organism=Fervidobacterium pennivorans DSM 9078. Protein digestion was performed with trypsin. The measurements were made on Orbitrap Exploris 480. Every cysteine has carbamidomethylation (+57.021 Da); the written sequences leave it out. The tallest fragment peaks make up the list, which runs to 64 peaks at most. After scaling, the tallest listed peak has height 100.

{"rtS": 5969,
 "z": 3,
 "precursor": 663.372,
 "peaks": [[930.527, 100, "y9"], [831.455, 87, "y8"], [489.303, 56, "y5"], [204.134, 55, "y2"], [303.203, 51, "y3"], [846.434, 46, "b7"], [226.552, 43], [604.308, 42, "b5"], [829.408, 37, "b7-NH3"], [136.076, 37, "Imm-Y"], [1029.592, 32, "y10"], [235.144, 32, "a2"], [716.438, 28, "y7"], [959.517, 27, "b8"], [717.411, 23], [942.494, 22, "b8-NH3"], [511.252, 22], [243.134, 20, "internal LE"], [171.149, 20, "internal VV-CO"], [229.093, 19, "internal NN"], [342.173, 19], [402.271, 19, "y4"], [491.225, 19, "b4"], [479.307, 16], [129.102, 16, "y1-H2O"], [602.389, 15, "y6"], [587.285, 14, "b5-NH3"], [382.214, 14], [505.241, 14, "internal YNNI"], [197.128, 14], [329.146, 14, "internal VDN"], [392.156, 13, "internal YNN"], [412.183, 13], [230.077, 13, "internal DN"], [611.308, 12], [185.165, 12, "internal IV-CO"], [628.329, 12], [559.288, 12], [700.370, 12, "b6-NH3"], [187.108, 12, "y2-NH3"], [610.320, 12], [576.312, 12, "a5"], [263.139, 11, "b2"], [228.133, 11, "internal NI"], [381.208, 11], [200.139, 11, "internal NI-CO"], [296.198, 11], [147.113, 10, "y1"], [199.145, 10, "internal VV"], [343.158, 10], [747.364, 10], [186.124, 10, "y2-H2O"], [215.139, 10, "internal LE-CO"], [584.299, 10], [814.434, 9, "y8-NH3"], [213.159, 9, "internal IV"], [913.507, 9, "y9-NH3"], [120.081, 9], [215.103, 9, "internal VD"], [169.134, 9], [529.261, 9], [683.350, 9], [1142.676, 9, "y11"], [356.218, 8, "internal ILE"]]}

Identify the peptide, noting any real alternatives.
#1 VYNNILEIVVDNISVVGK | 95%

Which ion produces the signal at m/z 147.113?
The signal at m/z 147.113 corresponds to y1, namely the last residue (K), charge 1+.